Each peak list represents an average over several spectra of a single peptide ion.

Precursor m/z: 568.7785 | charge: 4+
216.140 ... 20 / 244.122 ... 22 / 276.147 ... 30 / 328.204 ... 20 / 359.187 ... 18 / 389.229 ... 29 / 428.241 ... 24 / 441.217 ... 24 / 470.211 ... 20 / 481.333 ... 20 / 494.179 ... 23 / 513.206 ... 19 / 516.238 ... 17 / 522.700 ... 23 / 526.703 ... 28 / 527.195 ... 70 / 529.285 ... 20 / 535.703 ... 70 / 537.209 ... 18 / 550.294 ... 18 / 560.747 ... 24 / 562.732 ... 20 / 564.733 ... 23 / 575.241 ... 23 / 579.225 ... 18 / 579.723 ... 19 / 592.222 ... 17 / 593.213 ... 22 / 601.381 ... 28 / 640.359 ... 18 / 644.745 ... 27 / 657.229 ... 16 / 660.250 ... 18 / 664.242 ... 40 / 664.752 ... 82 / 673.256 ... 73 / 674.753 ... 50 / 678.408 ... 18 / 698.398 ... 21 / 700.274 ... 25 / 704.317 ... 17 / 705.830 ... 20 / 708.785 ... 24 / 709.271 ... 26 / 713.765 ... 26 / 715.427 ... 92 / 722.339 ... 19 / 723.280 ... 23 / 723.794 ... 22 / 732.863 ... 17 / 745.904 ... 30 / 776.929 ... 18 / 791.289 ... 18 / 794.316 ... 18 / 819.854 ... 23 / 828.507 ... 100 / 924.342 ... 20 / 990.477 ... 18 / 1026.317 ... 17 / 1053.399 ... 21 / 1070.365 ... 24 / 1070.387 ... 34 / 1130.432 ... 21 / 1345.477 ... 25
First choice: QFHMHEMEMSGVLNLVLEK
How sure: highly likely
Other candidates: none
Modifications: none
Order taken from the database: Q1-E8, M9-S10, L15-V16, E18-K19
Identified fragments: 276.15: y2+; 389.23: y3+; 601.38: y5+; 715.43: y6+; 828.51: y7+; 1070.39: b8+; 535.70: b8++; 644.75: b10++; 1345.48: b11+; 673.26: b11++; 698.40: y6-NH3+; 527.20: b4-NH3+; 664.24: b5-NH3+; 924.34: b7-NH3+; 1053.40: b8-NH3+; 526.70: b8-H2O++; 592.22: b9-H2O++; 664.75: b11-NH3++; 713.77: b12-H2O++; 990.48: b17-NH3++; 244.12: int SGV

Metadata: The sample is from Zea mays. The fragmentation method was CID.